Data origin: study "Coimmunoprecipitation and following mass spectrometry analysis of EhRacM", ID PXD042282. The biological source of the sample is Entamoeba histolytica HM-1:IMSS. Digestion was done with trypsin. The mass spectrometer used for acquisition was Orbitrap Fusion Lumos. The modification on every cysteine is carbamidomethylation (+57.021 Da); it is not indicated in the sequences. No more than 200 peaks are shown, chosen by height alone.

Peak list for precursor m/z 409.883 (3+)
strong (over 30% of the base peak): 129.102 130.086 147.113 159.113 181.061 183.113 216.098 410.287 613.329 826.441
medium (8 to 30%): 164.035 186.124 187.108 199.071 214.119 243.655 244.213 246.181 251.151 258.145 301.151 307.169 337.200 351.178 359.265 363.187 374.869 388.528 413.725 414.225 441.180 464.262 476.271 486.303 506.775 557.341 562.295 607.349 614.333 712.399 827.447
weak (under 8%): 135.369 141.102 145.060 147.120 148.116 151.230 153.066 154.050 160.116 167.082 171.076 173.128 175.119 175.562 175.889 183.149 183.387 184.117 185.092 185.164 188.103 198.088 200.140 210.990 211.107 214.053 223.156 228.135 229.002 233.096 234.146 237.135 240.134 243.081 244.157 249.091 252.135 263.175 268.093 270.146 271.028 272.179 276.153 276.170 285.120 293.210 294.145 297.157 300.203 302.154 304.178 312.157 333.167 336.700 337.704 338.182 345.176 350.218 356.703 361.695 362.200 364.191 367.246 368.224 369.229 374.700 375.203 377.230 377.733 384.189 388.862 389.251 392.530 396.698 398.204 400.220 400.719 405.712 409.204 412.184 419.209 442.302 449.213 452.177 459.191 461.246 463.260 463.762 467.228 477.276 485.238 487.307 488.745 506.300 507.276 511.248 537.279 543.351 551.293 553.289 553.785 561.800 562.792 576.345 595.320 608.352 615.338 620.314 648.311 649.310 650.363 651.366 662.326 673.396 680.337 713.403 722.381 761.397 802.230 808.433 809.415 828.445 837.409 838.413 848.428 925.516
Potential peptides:
1. SQSVNVHLSEK | 99%
Mods: none; Matched intensity: 44%; Backbone bonds with an ion: 9 of 10; Observed mass: 1226.627 Da
Annotation: 147.113 y1 +K; 276.153 y2 +E; 363.187 y3 +S; 476.271 y4 +L; 613.329 y5 +H; 307.169 y5^2+; 712.399 y6 +V; 356.703 y6^2+; 826.441 y7 +N; 413.725 y7^2+; 925.516 y8 +V; 463.260 y8^2+; 506.775 y9^2+ +S; 216.098 b2 +SQ; 129.102 y1-18; 130.086 y1-17; 258.145 y2-18; 345.176 y3-18; 595.320 y5-18; 808.433 y7-18; 809.415 y7-17; 561.800 y10-18^2+; 562.295 y10-17^2+; 198.088 b2-18; 199.071 b2-17; 285.120 b3-18; 384.189 b4-18; 848.428 b8-17; 188.103 a2; 301.151 internal SVN; 338.182 internal HLS; 350.218 internal VHL; 351.178 internal NVH; 400.220 internal SVNV; 464.262 internal NVHL; 467.228 internal HLSE; 148.116 y1 M+1; 302.154 internal SVN M+1; 364.191 y3 M+1; 414.225 y7^2+ M+1; 463.762 y8^2+ M+1; 477.276 y4 M+1; 507.276 y9^2+ M+1; 562.792 y10-17^2+ M+1; 614.333 y5 M+1; 615.338 y5 M+2; 713.403 y6 M+1; 827.447 y7 M+1; 828.445 y7 M+2